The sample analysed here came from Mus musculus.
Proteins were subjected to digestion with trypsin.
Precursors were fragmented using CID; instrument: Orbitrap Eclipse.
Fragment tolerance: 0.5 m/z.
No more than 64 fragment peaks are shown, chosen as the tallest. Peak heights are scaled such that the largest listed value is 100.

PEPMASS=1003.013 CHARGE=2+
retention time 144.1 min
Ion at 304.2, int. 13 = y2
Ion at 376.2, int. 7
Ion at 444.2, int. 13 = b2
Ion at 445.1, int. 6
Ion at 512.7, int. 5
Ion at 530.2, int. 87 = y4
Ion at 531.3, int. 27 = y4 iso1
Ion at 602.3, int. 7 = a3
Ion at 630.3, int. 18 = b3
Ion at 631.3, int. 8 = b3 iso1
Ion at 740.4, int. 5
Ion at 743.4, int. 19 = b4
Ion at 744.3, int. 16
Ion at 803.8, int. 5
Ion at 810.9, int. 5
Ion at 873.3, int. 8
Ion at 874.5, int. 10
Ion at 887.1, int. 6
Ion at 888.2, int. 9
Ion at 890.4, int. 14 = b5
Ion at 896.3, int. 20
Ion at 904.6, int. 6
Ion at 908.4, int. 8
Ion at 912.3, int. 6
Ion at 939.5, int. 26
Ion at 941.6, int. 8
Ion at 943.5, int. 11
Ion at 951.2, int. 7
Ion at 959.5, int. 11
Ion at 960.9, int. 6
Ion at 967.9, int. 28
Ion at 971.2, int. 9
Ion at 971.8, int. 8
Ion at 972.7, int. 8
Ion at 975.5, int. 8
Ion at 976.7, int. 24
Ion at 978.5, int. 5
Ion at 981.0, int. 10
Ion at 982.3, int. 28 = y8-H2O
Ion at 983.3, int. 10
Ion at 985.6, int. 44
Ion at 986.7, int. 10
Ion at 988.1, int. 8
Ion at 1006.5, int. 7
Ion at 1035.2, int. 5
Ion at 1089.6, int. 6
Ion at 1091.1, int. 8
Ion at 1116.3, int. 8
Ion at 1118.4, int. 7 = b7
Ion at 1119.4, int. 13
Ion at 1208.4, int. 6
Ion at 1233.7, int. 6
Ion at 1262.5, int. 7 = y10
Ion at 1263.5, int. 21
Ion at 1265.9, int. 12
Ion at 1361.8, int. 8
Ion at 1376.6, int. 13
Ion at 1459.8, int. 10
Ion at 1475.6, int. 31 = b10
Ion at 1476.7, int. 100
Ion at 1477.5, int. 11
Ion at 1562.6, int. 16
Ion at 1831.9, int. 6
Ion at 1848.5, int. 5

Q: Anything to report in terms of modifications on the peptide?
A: Yes, record a TMT 6/10/11-plex tag on the N-terminus.

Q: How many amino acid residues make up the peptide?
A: It has 14 residues.

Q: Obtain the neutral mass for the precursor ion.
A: 2004.011 Da; that is (m/z − 1.00728) times 2.

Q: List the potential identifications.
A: (tmt)-TLWLFDINQDPEER (99%)